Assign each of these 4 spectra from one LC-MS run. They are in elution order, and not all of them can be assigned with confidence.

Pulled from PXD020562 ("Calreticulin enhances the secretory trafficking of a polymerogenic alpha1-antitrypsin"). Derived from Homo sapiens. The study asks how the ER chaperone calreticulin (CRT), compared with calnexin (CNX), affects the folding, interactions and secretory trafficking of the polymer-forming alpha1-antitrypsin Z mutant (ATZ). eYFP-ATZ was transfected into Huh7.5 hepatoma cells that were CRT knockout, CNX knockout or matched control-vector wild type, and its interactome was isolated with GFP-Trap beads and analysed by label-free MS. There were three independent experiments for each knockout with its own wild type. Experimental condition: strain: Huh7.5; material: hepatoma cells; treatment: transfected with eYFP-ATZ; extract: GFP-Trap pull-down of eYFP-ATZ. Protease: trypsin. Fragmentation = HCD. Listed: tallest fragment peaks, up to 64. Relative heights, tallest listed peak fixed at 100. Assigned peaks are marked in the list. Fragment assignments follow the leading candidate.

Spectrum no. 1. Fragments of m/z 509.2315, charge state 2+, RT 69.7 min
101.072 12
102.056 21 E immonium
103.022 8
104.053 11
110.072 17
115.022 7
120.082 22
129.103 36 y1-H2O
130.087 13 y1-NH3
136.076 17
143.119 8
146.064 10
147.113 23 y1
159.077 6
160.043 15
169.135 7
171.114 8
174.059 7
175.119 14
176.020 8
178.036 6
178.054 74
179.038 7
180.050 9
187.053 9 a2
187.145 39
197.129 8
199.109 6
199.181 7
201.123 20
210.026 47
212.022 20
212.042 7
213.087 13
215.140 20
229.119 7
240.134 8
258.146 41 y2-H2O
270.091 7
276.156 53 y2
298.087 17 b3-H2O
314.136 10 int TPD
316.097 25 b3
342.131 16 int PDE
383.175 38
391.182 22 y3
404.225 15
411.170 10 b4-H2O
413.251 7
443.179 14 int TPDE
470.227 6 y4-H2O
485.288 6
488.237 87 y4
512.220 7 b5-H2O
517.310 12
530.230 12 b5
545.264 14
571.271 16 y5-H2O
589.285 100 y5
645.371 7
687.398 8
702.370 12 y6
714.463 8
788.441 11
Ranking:
1. C(pyrocam)ATITPDEK (prob. 70%)

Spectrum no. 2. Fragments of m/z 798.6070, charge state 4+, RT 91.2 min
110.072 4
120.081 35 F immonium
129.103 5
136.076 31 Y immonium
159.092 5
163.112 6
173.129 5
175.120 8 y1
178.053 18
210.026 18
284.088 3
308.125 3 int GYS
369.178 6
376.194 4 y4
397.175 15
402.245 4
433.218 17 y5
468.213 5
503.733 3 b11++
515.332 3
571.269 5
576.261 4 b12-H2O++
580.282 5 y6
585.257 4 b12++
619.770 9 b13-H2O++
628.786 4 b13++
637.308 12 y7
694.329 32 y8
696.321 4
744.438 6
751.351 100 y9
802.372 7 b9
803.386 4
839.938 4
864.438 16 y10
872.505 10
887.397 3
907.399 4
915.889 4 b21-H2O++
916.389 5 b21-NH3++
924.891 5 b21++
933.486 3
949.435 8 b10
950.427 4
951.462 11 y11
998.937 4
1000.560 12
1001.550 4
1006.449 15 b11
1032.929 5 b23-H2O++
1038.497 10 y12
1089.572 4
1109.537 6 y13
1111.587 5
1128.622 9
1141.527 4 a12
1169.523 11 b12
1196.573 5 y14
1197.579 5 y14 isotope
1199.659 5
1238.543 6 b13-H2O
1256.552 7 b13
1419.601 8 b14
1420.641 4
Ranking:
1. VC(cam)GR(me)GGGGSFGYSYGGGSGGGFSASSLGGGFGGGSR (prob. 80%)

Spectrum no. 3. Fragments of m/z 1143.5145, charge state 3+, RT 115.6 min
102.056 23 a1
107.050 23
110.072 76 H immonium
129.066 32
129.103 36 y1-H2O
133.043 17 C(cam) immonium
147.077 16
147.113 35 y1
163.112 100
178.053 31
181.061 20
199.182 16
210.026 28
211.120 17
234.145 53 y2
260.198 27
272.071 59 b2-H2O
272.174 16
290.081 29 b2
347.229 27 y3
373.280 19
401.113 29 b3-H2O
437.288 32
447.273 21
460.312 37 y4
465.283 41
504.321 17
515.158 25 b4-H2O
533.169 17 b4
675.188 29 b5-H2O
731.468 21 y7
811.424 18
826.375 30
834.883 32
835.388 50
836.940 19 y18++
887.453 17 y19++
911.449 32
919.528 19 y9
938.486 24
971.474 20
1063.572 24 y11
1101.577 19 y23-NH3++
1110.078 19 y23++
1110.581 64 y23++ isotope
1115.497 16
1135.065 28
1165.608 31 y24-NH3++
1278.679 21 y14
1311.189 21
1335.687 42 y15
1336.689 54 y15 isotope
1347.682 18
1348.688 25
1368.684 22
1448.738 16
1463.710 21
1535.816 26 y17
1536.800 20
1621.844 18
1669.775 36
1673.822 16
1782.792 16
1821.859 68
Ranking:
1. EC(cam)ENC(cam)DC(cam)LQGFQLTHSLGGGTGSGMGTLLISK via the M+1 peak (prob. 35%)
2. EC(cam)ENC(cam)DC(cam)LQ(deam)GFQLTHSLGGGTGSGMGTLLISK (prob. 30%)
3. EC(cam)ENC(cam)DC(cam)LQGFQ(deam)LTHSLGGGTGSGMGTLLISK (prob. 25%)
Protein match: Tubulin beta-3 chain (TUBB3, Q13509) | Protein positions: 123-154 | Organism: Homo sapiens

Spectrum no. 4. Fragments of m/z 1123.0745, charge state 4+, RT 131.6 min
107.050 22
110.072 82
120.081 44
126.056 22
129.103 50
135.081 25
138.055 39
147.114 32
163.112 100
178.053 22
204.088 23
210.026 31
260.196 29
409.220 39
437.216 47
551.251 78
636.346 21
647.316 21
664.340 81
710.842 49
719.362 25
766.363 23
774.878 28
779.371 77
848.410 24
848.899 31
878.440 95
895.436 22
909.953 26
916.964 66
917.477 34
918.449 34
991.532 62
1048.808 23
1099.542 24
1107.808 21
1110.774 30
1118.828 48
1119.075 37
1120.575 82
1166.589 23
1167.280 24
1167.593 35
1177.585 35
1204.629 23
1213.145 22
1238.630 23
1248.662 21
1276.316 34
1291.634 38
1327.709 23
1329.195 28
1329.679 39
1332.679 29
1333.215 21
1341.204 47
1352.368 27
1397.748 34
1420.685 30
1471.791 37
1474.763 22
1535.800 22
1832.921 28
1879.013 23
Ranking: no peptide assigned